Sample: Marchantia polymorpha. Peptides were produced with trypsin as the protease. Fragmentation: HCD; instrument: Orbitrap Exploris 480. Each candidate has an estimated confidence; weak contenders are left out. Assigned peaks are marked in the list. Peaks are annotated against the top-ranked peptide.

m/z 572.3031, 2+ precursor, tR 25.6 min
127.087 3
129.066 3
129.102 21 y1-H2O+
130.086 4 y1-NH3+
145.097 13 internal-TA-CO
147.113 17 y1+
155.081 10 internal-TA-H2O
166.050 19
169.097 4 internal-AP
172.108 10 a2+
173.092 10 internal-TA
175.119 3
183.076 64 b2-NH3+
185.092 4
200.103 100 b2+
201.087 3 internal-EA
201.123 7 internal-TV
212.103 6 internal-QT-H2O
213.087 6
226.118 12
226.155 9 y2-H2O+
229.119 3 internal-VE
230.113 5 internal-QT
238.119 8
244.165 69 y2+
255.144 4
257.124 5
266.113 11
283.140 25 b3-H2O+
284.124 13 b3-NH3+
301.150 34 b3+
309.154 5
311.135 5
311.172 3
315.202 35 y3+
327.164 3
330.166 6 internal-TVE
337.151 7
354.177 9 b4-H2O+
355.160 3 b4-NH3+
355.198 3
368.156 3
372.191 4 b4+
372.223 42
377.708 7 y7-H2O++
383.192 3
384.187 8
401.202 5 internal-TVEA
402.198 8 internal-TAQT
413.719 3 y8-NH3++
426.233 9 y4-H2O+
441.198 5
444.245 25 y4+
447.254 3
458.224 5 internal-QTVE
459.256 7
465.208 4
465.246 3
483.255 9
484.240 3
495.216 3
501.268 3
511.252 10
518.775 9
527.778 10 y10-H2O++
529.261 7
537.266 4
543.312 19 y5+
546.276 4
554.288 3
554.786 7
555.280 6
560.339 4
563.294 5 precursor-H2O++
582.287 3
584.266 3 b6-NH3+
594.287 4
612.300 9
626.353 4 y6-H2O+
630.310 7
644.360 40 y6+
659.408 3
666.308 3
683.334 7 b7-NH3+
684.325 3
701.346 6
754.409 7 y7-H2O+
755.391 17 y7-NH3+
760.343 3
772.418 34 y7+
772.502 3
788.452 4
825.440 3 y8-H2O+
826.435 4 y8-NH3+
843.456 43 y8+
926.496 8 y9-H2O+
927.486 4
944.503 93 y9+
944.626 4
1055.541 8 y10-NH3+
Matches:
- AQTAQTVEAPK (confident, 99%)
Modifications: none | Calculated mass: 1142.5932 Da | Matched intensity: 73% | Bonds covered: 9 of 10 | Organism: Marchantia polymorpha | Neutral mass: 1142.592 Da